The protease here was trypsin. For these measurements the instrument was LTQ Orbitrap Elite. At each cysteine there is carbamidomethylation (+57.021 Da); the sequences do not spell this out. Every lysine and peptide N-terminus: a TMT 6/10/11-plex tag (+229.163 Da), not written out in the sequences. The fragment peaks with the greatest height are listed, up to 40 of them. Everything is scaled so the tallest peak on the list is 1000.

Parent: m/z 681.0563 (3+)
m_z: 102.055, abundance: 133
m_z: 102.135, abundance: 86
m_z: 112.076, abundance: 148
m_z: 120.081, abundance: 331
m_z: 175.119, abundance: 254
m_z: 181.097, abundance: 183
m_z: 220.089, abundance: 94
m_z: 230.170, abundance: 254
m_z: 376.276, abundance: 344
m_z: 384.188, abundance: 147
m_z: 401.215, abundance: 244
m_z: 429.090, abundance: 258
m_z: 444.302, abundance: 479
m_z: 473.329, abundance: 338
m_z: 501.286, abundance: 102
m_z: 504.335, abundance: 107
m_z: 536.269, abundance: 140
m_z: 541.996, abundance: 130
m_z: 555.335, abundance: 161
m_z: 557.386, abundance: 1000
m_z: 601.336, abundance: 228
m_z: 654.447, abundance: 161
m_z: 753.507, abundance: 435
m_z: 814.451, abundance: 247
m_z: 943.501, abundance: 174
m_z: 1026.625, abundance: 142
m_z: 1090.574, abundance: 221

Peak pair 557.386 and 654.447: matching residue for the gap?
A residue mass of 97.053, that of proline (P), matches the observed gap of 97.061.

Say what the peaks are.
E immonium 102.055; F immonium 120.081; y1 175.119; whole tag 230.170; y3-NH3 384.188; y3 401.215; b2 444.302; b3 557.386; y5 601.336; b4 654.447; b5 753.507; y7 814.451; y8 943.501; y9 1090.574

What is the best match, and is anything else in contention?
TLLPVPTFENVSIPER (99%)

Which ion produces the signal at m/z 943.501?
The peak at m/z 943.501 comes from y8, that is, the last 8 residues (ENVSIPER), charge 1+.

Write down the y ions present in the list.
y1, y3, y5, y7, y8 and y9.

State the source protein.
Large ribosomal subunit protein uL16m (Mrpl16, Q5M818), residues 32 to 47.

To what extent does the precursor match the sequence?
Theoretical m/z = 681.0559, thus error = +0.6 ppm.